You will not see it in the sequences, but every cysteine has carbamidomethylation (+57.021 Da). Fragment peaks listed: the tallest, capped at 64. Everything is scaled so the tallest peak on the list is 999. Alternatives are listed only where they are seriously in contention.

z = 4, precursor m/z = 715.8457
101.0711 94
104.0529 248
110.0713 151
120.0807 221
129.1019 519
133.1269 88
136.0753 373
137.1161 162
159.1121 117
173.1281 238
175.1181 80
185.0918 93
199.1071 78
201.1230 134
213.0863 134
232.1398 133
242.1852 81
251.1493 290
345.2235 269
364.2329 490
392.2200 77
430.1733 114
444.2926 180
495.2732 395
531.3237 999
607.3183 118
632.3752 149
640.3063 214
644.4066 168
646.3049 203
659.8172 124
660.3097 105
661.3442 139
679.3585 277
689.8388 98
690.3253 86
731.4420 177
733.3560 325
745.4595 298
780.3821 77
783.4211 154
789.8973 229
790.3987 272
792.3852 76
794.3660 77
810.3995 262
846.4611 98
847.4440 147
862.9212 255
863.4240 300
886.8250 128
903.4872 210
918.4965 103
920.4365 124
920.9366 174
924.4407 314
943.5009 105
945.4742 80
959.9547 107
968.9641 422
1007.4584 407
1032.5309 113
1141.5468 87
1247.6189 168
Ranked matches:
  IHLMPSMNPDGYEKSQEGDSISVIGR, probability 0.99
Calculated mass: 2859.3531 Da
Bonds covered: 19 of 25
Protein match: Carboxypeptidase D (CPD, O75976)
Taxon: Homo sapiens
Residues whose order the peaks leave open: I1-H2, P5-S6, G11-K14, S15-Q16
Peak annotations:
531.3237: y5
364.2329: b3
968.9641: y18 2+
495.2732: b4
136.0753: imm Y
924.4407: b8
863.4240: y16 2+ isotope
251.1493: b2
679.3585: b6
345.2235: y3
810.3995: b7
862.9212: y16 2+
104.0529: imm M
173.1281: SI-CO internal
903.4872: y9
646.3049: y18 3+
444.2926: y4
731.4420: y7
920.9366: y17 2+ isotope
644.4066: y6
1247.6189: y12
110.0713: imm H
661.3442: b6-H2O
201.1230: SI internal
213.0863: PD internal
232.1398: y2
920.4365: y17 2+
430.1733: PSMN internal
1032.5309: y10
959.9547: y18-H2O 2+
846.4611: y8
101.0711: imm Q
185.0918: PS internal
175.1181: y1
792.3852: b7-H2O

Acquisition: Material from Homo sapiens was analysed. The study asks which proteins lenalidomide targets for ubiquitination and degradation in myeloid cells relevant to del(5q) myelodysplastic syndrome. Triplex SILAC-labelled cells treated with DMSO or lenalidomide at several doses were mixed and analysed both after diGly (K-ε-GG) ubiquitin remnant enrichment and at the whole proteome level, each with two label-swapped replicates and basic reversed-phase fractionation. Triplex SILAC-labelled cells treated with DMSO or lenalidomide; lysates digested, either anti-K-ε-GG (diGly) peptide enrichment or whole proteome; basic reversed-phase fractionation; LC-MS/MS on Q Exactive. Conditions of this sample: extract: whole proteome; method: triplex SILAC (light/medium/heavy), basic reversed-phase fractionation, Q Exactive; silac mix: light lenalidomide 1 uM, medium lenalidomide 10 uM, heavy DMSO; fraction: 11. The sample was digested using trypsin. For these spectra the fragmentation method was HCD.